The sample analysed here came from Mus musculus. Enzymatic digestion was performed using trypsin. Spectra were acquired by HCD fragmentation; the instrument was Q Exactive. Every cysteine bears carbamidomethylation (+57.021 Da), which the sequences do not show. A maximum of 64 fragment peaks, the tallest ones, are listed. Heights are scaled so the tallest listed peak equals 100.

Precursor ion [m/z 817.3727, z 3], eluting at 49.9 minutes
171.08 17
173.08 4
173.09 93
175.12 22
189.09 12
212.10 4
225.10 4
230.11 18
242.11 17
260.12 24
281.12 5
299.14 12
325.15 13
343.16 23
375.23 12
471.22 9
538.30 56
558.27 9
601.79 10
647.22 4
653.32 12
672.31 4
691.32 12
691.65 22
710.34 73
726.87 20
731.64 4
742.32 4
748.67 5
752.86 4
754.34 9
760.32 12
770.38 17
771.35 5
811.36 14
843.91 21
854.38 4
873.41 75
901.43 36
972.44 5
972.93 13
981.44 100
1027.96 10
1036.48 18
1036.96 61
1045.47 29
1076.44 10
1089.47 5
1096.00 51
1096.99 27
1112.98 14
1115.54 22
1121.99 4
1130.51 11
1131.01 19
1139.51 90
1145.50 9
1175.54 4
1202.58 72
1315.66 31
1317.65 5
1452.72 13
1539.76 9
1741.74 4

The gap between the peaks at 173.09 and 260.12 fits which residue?
The gap is 87.03, which matches serine (S), residue mass 87.03.

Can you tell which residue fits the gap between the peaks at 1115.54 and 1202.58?
The separation is 87.04, consistent with serine (S) at residue mass 87.03.

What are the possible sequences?
TASTQCDFSHLSK(gg)YGDYTVR (99%)

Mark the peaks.
int. ST-H2O	171.08
b2	173.09
y1	175.12
int. ST	189.09
int. TQ-H2O	212.10
int. SH	225.10
int. TQ	230.11
b3-H2O	242.11
b3	260.12
b4-H2O	343.16
y3	375.23
b5-H2O	471.22
y4	538.30
y8++	558.27
y9++	601.79
y5	653.32
y6	710.34
y11++	726.87
y12++	770.38
precursor-H2O+++	811.36
y13++	843.91
y7	873.41
y14++	901.43
y15-H2O++	972.44
y15-NH3++	972.93
y15++	981.44
y16-H2O++	1036.48
y16-NH3++	1036.96
y16++	1045.47
y17++	1096.00
y8	1115.54
y18-H2O++	1130.51
y18-NH3++	1131.01
y18++	1139.51
y9	1202.58
y10	1315.66
y11	1452.72
y12	1539.76

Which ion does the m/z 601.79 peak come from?
The peak at m/z 601.79 comes from y9++, that is, the last 9 residues (SKYGDYTVR), charge 2+.